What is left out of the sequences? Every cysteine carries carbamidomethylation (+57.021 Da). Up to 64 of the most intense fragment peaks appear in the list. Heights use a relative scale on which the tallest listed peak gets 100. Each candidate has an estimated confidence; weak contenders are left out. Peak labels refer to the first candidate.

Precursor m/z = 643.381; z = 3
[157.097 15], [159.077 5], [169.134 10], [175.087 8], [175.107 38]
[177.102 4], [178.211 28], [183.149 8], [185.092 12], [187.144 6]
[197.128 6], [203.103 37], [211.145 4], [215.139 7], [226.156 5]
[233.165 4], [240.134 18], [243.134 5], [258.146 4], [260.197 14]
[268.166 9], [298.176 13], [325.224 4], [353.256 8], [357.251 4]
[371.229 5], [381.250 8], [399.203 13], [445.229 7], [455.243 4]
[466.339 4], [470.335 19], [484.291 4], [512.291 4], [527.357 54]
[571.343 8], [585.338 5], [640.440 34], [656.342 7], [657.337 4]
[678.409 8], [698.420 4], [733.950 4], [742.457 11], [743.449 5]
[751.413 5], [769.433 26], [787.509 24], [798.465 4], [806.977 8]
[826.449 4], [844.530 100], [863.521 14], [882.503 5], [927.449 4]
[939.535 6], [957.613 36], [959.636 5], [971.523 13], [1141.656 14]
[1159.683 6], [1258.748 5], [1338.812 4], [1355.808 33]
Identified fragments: 260.197 y2, 187.144 y3²⁺, 470.335 y4, 527.357 y5, 640.440 y6, 787.509 y7, 844.530 y8, 957.613 y9, 1159.683 y10, 1258.748 y11, 1355.808 y12, 678.409 y12²⁺, 742.457 y13²⁺, 806.977 y14²⁺, 863.521 y15²⁺, 203.103 b2, 445.229 b4, 971.523 b8, 733.950 y13-NH3²⁺, 798.465 y14-NH3²⁺, 185.092 b2-H2O, 298.176 b3-H2O, 826.449 b15-NH3²⁺, 882.503 b16-H2O²⁺, 175.107 a2, 169.134 internal PV-CO, 183.149 internal PI-CO, 197.128 internal PV, 211.145 internal PI, 215.139 internal TI, 226.156 internal KP, 240.134 internal EK-H2O, 243.134 internal IE, 258.146 internal EK, 268.166 internal LGP, 325.224 internal KPV, 371.229 internal IEK, 381.250 internal LGPI, 399.203 internal PVW(+15.99)
Candidates:
#1 TTIEKPVW(+15.99)LGFLGPIIK, probability 90%
Formula: C94H150N20O23
Theoretical neutral mass: 1927.1183 Da
Backbone bonds with an ion: 14 of 16
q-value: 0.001
Neutral mass: 1927.121 Da
Order taken from the database: I16-K17

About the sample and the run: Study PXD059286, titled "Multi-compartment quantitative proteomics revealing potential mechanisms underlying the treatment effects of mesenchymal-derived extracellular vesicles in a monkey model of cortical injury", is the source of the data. This one is from Macaca mulatta. The sample: material: depleted plasma; health: cortical injury of primary motor cortex; time: 14 days after injury (before second infusion). For digestion, trypsin was used. Acquired on Orbitrap Fusion Lumos with HCD.